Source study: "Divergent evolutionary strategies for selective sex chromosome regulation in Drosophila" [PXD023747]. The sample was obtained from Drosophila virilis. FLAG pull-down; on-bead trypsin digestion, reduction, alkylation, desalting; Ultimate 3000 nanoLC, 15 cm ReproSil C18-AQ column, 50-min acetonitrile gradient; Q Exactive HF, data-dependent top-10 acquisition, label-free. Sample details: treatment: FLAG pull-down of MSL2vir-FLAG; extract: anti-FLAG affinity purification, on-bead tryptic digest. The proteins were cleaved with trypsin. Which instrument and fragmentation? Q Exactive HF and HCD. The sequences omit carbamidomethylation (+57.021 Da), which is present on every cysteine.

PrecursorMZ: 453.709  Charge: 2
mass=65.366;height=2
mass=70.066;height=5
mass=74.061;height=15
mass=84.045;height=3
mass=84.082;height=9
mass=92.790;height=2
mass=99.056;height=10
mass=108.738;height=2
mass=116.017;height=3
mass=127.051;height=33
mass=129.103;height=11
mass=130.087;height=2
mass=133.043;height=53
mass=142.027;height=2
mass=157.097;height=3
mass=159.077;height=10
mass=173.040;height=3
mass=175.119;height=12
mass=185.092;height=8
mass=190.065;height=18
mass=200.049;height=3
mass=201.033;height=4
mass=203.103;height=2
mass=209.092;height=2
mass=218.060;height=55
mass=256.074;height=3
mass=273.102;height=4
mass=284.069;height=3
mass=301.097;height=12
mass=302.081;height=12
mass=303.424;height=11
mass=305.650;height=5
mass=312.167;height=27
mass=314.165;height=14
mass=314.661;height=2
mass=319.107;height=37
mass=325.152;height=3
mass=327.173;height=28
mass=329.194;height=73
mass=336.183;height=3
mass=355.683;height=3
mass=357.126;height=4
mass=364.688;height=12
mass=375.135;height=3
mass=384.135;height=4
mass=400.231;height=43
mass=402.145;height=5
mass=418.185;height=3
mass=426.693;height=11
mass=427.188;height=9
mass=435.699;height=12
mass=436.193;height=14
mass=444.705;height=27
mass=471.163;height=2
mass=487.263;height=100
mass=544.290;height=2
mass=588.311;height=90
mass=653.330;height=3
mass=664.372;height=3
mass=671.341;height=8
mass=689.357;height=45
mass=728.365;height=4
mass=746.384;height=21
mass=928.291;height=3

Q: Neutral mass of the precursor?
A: It comes to 905.403 Da, via (m/z − 1.00728) × 2.

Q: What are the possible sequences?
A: CGTTSAPGR
Match confidence: confident

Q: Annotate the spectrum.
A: 70.07 is imm(P), 74.06 is imm(T), 133.04 is a1, 159.08 is int GT, 175.12 is y1, 185.09 is int TT-H2O, 190.07 is a2, 200.05 is b2-H2O, 203.10 is int TT, 218.06 is b2, 301.10 is b3-H2O, 312.17 is y3-NH3, 319.11 is b3, 329.19 is y3, 364.69 is y8-H2O++, 400.23 is y4, 402.15 is b4-H2O, 444.71 is precursor-H2O++, 487.26 is y5, 588.31 is y6, 671.34 is y7-H2O, 689.36 is y7, 728.37 is y8-H2O, 746.38 is y8

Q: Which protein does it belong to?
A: Msl-2, isoform A (Dvir\msl-2, B4LSG7), residues 525 to 533 (other genes whose proteins hold it: 1).